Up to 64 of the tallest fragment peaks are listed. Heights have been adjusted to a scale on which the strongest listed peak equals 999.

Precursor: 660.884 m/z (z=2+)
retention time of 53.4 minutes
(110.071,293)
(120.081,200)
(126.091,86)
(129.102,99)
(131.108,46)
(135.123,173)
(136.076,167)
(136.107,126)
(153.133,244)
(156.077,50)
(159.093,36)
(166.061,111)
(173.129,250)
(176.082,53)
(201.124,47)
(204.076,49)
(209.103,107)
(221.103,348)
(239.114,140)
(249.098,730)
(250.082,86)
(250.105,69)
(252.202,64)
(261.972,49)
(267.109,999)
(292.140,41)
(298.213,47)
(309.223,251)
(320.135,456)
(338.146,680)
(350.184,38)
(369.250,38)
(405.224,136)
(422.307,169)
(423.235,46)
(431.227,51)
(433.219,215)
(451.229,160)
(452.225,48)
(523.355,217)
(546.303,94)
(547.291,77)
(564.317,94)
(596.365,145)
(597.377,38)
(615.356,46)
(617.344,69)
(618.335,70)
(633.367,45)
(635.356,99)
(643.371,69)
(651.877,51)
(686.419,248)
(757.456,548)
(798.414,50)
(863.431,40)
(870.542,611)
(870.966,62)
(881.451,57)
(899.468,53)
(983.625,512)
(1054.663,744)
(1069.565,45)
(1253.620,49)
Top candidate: EHALLAYTLGVK(+6)
Confidence in the match: 99%
Formula: C55[13C]6H99N15O17; Monoisotopic mass: 1319.7545 Da; Explained intensity: 79%; Backbone bonds with an ion: 11 of 11; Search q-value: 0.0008; Neutral mass: 1319.753 Da
Labelled peaks:
(110.071,293) (immonium H)
(120.081,200) (?)
(126.091,86) (?)
(129.102,99) (?)
(131.108,46) (?)
(135.123,173) (y1-18)
(136.076,167) (immonium Y)
(136.107,126) (y1-17)
(153.133,244) (y1)
(156.077,50) (?)
(159.093,36) (?)
(166.061,111) (?)
(173.129,250) (?)
(176.082,53) (?)
(201.124,47) (?)
(204.076,49) (?)
(209.103,107) (int(HA))
(221.103,348) (?)
(239.114,140) (a2)
(249.098,730) (b2-18)
(250.082,86) (?)
(250.105,69) (?)
(252.202,64) (y2)
(261.972,49) (?)
(267.109,999) (b2)
(292.140,41) (?)
(298.213,47) (int(ALL))
(309.223,251) (y3)
(320.135,456) (b3-18)
(338.146,680) (b3)
(350.184,38) (?)
(369.250,38) (int(ALLA))
(405.224,136) (?)
(422.307,169) (y4)
(423.235,46) (a4)
(431.227,51) (?)
(433.219,215) (b4-18)
(451.229,160) (b4)
(452.225,48) (?)
(523.355,217) (y5)
(546.303,94) (b5-18)
(547.291,77) (?)
(564.317,94) (b5)
(596.365,145) (y11^2)
(597.377,38) (?)
(615.356,46) (?)
(617.344,69) (b6-18)
(618.335,70) (?)
(633.367,45) (?)
(635.356,99) (b6)
(643.371,69) (?)
(651.877,51) (prec-18^2)
(686.419,248) (y6)
(757.456,548) (y7)
(798.414,50) (b7)
(863.431,40) (?)
(870.542,611) (y8)
(870.966,62) (?)
(881.451,57) (b8-18)
(899.468,53) (b8)
(983.625,512) (y9)
(1054.663,744) (y10)
(1069.565,45) (b10)
(1253.620,49) (?)

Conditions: The origin of the sample is Mus musculus. Proteolysis: trypsin. Note that the data were acquired on Orbitrap Exploris 480 with HCD fragmentation.